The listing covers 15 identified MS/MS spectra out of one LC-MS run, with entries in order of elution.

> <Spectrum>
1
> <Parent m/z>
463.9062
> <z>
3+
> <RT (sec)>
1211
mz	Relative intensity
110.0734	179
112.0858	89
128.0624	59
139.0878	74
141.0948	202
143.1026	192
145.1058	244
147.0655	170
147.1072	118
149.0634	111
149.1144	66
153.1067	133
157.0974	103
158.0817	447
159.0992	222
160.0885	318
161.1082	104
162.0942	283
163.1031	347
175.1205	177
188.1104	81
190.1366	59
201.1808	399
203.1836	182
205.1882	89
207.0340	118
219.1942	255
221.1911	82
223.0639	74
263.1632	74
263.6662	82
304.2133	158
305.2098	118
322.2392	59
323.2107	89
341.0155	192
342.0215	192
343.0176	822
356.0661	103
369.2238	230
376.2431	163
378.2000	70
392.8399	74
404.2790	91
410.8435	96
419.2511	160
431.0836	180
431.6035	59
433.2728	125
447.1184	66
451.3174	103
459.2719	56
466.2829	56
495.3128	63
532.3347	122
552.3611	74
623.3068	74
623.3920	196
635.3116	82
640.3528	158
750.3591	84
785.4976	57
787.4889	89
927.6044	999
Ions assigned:
  175.1205 y1
  369.2238 y3
  263.1632 y4^2
  640.3528 y5
  378.2000 y6^2
  419.2511 b1
  750.3591 b4
  112.0858 imm R-17
Best match: (+304.21)-NTDDDRPPR
Confidence in the match: 90%

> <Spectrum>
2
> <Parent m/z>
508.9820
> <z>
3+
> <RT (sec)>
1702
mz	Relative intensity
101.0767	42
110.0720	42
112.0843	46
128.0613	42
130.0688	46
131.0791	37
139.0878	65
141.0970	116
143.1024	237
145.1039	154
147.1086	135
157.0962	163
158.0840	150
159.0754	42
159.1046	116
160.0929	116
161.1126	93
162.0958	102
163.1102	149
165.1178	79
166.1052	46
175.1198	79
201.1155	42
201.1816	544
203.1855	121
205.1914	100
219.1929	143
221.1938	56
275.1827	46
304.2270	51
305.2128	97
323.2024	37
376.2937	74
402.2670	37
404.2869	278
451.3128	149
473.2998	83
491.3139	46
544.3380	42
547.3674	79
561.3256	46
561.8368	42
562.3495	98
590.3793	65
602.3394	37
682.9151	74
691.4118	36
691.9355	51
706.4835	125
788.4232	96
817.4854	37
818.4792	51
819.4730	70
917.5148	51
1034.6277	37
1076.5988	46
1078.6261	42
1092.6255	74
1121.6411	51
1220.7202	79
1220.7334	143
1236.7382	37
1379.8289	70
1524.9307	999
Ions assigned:
  451.3128 y1
  706.4835 y3
  1034.6277 y6
  1121.6411 y7
  561.3256 y7^2
  404.2869 b1
  491.3139 b2
  562.3495 b3
  473.2998 b2-18
  544.3380 b3-18
  1524.9307 parent
  305.2128 whole tag
Best match: (+304.21)-VSAQEVRK(+304.21)
Confidence in the match: 90%

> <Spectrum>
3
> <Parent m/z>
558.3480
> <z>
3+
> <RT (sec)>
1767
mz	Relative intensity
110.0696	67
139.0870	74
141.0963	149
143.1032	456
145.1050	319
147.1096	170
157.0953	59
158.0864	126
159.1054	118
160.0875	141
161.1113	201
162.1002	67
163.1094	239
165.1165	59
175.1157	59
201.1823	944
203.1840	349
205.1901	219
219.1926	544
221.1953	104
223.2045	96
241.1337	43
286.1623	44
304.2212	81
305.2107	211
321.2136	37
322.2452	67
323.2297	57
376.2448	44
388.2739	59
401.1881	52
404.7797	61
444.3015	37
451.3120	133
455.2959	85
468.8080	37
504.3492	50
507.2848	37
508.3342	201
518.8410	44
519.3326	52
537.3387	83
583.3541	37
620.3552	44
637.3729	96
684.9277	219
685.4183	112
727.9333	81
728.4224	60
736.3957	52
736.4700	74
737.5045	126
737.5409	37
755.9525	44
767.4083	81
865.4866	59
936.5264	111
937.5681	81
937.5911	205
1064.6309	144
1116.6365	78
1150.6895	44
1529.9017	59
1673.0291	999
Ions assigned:
  451.3120 y1
  508.3342 y2
  637.3729 y3
  865.4866 y5
  936.5264 y6
  737.5045 b1
  404.7797 b2^2
  937.5911 b3
  518.8410 b4^2
  583.3541 b5^2
  620.3552 y3-17
  1673.0291 parent
  305.2107 whole tag
Best match: (+304.21)-K(+304.21)AEVEGK(+304.21)
Confidence in the match: 90%

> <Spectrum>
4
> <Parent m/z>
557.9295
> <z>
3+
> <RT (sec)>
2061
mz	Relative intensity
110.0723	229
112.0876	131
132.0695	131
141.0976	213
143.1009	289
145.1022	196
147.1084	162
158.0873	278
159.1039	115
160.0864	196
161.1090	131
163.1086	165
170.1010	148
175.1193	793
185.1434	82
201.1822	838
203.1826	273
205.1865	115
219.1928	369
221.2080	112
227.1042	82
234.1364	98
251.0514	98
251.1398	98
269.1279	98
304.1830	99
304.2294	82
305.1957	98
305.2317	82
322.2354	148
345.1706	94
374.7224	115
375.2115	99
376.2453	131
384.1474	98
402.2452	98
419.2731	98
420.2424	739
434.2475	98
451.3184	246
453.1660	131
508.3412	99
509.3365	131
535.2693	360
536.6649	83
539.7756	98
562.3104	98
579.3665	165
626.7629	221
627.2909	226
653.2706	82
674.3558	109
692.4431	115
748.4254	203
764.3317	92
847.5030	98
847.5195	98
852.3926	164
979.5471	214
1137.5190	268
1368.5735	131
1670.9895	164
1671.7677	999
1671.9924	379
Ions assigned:
  175.1193 y1
  453.1660 y3
  653.2706 y5
  1137.5190 y9
  420.2424 b1
  535.2693 b2
  112.0876 imm R-17
Best match: (+304.21)-DDREAQSIC(+45.99)ER
Confidence in the match: 98%

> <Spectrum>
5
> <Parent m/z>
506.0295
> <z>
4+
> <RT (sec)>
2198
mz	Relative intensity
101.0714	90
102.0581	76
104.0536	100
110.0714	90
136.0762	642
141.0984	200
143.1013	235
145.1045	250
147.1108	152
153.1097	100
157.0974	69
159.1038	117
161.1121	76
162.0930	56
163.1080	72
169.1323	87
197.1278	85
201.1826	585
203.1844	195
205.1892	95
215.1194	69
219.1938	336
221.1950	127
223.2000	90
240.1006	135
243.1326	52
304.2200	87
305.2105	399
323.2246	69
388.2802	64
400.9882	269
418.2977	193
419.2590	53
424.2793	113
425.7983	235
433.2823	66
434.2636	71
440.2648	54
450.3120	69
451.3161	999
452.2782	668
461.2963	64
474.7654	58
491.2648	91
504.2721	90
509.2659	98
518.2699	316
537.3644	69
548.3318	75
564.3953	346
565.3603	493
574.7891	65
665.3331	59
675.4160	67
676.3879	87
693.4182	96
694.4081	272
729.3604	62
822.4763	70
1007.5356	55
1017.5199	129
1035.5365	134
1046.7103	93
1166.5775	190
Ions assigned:
  451.3161 y1
  564.3953 y2
  474.7654 b6^2
  1035.5365 b7
  518.2699 b7^2
  1166.5775 b8
  665.3331 b9^2
  729.3604 b10^2
  1017.5199 b7-18
  509.2659 b7-18^2
  574.7891 b8-18^2
  1007.5356 a7
  101.0714 imm Q
  104.0536 imm M
  136.0762 imm Y
  305.2105 whole tag
Best match: (+304.21)-SRAEAESMYQIK(+304.21)
Confidence in the match: 99%

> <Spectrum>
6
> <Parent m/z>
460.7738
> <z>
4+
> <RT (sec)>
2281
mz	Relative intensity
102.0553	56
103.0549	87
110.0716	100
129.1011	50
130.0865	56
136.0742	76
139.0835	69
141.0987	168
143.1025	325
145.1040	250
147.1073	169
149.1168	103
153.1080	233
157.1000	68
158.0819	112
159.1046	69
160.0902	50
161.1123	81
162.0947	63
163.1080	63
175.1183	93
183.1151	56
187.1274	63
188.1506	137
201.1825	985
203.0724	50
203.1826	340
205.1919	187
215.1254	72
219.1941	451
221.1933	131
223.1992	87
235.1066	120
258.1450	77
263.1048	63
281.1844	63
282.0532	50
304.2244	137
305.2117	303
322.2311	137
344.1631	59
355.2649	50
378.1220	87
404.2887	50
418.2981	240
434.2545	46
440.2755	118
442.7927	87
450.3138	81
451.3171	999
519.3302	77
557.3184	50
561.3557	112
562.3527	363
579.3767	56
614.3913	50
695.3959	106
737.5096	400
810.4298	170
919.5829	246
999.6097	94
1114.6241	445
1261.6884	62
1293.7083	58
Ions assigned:
  451.3171 y1
  579.3767 y2
  737.5096 b1
  442.7927 b2^2
  999.6097 b3
  1114.6241 b4
  1261.6884 b5
  695.3959 b6^2
  562.3527 y2-17
  305.2117 whole tag
Best match: (+304.21)-K(+304.21)FDDFQK(+304.21)
Confidence in the match: 99%

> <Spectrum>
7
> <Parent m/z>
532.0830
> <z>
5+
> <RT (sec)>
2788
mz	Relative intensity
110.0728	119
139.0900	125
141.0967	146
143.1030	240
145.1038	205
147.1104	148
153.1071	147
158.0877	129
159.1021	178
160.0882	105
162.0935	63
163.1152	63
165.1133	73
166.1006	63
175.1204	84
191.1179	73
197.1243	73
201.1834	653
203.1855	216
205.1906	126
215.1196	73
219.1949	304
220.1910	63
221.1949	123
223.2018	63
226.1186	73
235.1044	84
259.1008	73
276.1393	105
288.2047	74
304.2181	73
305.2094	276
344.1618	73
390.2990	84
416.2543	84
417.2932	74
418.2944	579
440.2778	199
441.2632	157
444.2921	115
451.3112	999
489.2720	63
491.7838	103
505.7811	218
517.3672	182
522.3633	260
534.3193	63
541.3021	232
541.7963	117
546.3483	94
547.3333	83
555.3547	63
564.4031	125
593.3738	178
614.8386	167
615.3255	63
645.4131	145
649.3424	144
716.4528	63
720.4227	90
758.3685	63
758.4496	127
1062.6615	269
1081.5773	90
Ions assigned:
  451.3112 y1
  522.3633 y2
  441.2632 b5^2
  505.7811 b6^2
  1081.5773 b7
  541.3021 b7^2
  614.8386 b8^2
  489.2720 y7-17^2
  720.4227 b3-17
Best match: (+304.21)-RLYGSEAFATDFQDSAAAK(+304.21)
Confidence in the match: 90%

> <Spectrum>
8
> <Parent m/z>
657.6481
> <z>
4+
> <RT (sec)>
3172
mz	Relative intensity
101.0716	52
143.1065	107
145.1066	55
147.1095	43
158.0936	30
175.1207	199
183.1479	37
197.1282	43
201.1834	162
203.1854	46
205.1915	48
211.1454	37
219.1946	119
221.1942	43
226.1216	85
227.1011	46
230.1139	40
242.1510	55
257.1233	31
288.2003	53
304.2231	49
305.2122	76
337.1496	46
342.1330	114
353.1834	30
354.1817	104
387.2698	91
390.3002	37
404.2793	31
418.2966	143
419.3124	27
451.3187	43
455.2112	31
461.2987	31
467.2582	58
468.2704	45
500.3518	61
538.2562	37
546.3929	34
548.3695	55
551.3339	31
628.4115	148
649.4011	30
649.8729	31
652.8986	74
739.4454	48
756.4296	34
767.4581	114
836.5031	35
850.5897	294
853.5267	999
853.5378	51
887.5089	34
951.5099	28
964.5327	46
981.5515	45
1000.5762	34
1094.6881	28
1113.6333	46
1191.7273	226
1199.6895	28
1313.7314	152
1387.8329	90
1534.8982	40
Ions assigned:
  175.1207 y1
  288.2003 y2
  387.2698 y3
  500.3518 y4
  628.4115 y5
  853.5267 y7
  1094.6881 y9
  418.2966 b1
  850.5897 b2
  1191.7273 b5
  652.8986 b6^2
  767.4581 b8^2
  1000.5762 b12^2
  158.0936 y1-17
  739.4454 y6-17
  836.5031 y7-17
  1387.8329 b7-18
  390.3002 a1
  227.1011 internal-PE
  230.1139 internal-TQ
  242.1510 internal-QI
  257.1233 internal-QQ
  455.2112 internal-PEDI
  467.2582 internal-QIQP
  101.0716 imm Q
  305.2122 whole tag
Best match: (+304.21)-LK(+304.21)PEDITQIQPQQLVLR
Confidence in the match: 99%

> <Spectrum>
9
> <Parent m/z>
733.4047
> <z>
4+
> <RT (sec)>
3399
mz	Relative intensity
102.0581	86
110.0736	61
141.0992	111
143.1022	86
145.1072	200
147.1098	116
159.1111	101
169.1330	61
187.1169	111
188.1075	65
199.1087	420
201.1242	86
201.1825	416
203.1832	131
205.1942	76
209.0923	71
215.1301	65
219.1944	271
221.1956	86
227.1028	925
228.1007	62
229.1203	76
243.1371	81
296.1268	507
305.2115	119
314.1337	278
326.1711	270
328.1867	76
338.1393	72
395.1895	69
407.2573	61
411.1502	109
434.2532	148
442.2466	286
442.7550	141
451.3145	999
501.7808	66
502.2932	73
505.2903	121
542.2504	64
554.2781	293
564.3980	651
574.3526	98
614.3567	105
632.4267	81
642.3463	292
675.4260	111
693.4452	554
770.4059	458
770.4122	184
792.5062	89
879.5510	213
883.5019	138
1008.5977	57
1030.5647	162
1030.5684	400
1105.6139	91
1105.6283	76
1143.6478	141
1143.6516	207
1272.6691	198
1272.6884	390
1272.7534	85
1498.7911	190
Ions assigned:
  451.3145 y1
  564.3980 y2
  693.4452 y3
  792.5062 y4
  879.5510 y5
  1008.5977 y6
  1105.6283 y7
  434.2532 b1
  505.2903 b2
  642.3463 b3
  770.4122 b4
  883.5019 b5
  442.2466 b5^2
  1030.5647 b6
  1143.6478 b7
  1272.6884 b8
  1498.7911 b10
  675.4260 y3-18
  614.3567 a3
  314.1337 internal-PES
  326.1711 internal-PEV
  328.1867 internal-VLD
  554.2781 internal-PEVLD
  110.0736 imm H
  305.2115 whole tag
Best match: (+304.21)-EAHQLFLEPEVLDPESVELK(+304.21)
Confidence in the match: 99%

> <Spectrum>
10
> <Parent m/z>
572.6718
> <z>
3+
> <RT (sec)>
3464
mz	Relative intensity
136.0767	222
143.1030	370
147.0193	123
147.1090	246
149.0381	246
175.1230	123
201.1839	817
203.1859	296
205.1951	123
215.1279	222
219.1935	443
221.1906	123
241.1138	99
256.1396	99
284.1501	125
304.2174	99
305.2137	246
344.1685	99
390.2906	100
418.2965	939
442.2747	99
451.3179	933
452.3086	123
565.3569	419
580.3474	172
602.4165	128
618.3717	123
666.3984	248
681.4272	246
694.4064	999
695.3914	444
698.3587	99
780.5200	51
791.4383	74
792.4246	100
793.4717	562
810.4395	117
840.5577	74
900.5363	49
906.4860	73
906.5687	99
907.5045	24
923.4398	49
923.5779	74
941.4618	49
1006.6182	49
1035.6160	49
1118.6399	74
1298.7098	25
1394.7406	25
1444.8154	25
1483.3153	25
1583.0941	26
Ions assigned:
  451.3179 y1
  810.4395 y4
  1298.7098 y8
  418.2965 b1
  565.3569 b2
  694.4064 b3
  793.4717 b4
  906.5687 b5
  1035.6160 b6
  792.4246 y4-18
  1118.6399 b7-18
  305.2137 whole tag
Best match: (+304.21)-LFEVIETEK(+304.21)
Confidence in the match: 99%

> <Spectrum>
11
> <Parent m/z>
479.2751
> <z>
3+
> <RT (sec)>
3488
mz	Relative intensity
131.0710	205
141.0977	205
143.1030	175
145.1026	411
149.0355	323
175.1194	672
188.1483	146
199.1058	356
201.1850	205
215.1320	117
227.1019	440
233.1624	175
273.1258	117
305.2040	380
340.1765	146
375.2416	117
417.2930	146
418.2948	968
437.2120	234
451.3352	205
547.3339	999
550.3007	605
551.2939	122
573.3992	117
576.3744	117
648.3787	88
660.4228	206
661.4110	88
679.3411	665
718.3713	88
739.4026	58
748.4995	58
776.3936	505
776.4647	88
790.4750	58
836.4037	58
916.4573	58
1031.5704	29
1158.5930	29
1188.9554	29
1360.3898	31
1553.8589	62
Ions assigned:
  175.1194 y1
  437.2120 y3
  550.3007 y4
  679.3411 y5
  340.1765 y5^2
  776.3936 y6
  418.2948 b1
  547.3339 b2
  660.4228 b3
  199.1058 internal-PE-28
  227.1019 internal-PE
Best match: (+304.21)-IELPELFDR
Confidence in the match: 99%

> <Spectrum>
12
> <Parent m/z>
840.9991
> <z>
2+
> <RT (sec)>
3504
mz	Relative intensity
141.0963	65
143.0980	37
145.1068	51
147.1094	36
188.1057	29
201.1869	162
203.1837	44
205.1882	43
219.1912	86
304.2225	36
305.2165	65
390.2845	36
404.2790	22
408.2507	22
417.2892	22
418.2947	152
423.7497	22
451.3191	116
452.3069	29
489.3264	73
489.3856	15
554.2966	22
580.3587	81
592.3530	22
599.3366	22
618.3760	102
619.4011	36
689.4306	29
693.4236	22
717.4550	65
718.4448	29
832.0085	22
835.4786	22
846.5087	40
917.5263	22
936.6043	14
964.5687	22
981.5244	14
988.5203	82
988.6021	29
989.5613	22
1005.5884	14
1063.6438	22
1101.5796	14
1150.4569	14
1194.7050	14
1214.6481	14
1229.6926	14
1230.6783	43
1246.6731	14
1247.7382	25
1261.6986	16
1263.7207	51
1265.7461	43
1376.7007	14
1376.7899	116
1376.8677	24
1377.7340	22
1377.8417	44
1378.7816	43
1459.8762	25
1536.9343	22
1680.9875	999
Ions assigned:
  451.3191 y1
  580.3587 y2
  964.5687 y6
  1063.6438 y7
  1263.7207 y9
  418.2947 b1
  489.3264 b2
  618.3760 b3
  717.4550 b4
  917.5263 b6
  1230.6783 b9
  1246.6731 y9-17
  832.0085 parent-18^2
Best match: (+304.21)-LAEVEAALEK(+304.21)
Confidence in the match: 99%

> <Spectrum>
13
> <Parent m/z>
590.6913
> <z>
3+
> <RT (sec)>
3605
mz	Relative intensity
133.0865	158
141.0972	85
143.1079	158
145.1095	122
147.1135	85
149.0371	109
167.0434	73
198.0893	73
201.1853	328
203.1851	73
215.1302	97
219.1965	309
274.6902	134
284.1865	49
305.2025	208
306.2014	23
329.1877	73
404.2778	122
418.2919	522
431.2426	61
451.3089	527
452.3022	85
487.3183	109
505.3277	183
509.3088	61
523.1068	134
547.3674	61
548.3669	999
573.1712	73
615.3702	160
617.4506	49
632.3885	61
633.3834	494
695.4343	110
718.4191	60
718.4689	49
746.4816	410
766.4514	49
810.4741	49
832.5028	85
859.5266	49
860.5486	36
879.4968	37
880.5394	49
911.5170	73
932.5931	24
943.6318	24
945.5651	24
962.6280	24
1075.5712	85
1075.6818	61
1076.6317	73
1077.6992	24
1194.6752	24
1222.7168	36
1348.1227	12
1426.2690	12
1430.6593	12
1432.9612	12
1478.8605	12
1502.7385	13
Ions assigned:
  548.3669 y2
  274.6902 y2^2
  695.4343 y3
  810.4741 y4
  911.5170 y5
  418.2919 b1
  505.3277 b2
  633.3834 b3
  746.4816 b4
  1222.7168 b8
  487.3183 b2-18
  615.3702 b3-18
Best match: (+304.21)-LSQILTDFPK(+304.21)
Confidence in the match: 99%

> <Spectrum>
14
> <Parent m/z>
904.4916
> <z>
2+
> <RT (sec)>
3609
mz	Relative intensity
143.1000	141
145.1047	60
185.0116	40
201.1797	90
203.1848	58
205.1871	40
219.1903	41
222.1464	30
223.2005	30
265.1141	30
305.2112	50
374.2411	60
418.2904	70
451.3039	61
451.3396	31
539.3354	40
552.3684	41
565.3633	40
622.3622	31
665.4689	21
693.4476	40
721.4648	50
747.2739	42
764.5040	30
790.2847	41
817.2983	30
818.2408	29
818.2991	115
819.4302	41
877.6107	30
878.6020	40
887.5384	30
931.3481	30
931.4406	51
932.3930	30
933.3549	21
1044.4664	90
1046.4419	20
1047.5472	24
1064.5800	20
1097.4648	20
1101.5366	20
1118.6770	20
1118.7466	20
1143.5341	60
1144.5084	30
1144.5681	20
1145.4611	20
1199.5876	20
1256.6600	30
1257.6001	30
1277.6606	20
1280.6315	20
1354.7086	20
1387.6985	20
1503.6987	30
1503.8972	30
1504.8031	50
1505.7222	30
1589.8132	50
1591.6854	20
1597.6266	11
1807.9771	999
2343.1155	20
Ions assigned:
  552.3684 y2
  877.6107 y5
  1118.7466 y8
  818.2991 b5
  1044.4664 b7
  1143.5341 b8
  1807.9771 parent
  305.2112 whole tag
Best match: (+304.21)-C(+45.99)C(+45.99)SGAIIVLTK(+304.21)
Confidence in the match: 90%

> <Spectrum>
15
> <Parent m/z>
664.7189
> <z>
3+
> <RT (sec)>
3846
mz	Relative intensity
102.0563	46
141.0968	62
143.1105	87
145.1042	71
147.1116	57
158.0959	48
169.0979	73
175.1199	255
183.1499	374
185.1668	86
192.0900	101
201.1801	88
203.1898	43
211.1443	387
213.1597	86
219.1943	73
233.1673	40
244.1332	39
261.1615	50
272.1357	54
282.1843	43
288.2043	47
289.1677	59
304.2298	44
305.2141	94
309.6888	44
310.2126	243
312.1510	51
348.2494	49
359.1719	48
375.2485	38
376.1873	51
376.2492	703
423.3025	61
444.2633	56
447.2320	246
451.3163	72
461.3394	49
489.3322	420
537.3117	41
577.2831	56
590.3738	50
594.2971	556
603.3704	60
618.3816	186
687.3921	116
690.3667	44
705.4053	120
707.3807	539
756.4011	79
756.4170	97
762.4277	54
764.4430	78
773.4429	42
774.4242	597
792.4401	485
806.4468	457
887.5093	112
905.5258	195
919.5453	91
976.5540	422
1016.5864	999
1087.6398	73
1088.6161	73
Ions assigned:
  175.1199 y1
  376.1873 y3
  447.2320 y4
  594.2971 y5
  707.3807 y6
  806.4468 y7
  919.5453 y8
  1016.5864 y9
  1087.6398 y10
  376.2492 b1
  489.3322 b2
  618.3816 b3
  705.4053 b4
  792.4401 b5
  905.5258 b6
  976.5540 b7
  272.1357 y2-17
  359.1719 y3-17
  577.2831 y5-17
  690.3667 y6-17
  687.3921 b4-18
  774.4242 b5-18
  887.5093 b6-18
  348.2494 a1
  461.3394 a2
  590.3738 a3
  764.4430 a5
  169.0979 internal-AP
  183.1499 internal-PI-28
  211.1443 internal-PI
  213.1597 internal-IV
  261.1615 internal-IF
  310.2126 internal-PIV
  102.0563 imm E
  305.2141 whole tag
Best match: (+304.21)-ALESSIAPIVIFASNR
Confidence in the match: 99%

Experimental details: Organism of origin: Homo sapiens. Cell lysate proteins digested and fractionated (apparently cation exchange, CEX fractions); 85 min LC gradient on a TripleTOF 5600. Recorded for this sample: strain: Calu-3; material: cells. Peptides were produced with trypsin as the protease. What were the spectra measured on? TripleTOF 5600.